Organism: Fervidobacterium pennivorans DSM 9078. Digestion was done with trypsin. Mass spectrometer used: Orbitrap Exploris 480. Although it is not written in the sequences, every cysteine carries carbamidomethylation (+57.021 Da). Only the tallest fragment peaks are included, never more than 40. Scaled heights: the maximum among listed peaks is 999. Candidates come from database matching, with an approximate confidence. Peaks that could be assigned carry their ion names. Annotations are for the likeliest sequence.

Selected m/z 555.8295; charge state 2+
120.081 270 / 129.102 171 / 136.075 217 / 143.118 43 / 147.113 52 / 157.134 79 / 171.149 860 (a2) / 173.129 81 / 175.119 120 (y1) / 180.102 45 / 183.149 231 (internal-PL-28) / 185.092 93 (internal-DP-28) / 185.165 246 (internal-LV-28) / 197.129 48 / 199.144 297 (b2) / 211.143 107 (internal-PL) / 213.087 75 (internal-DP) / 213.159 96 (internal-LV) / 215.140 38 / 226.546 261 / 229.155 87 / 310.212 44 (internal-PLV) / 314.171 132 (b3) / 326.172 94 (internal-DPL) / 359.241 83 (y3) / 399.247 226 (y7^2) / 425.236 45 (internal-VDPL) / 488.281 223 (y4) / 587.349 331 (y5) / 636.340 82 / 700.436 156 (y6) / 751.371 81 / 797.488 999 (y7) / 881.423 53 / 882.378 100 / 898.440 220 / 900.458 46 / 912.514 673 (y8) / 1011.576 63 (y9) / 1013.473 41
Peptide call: VVDPLVELAR
Assignment confidence: 99%
Modified residues: none
Calculated mass: 1109.6445 Da
Precursor error: -0.0 ppm
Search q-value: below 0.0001
Protein's organism: Fervidobacterium pennivorans
Stretches of unproven order: L8-A9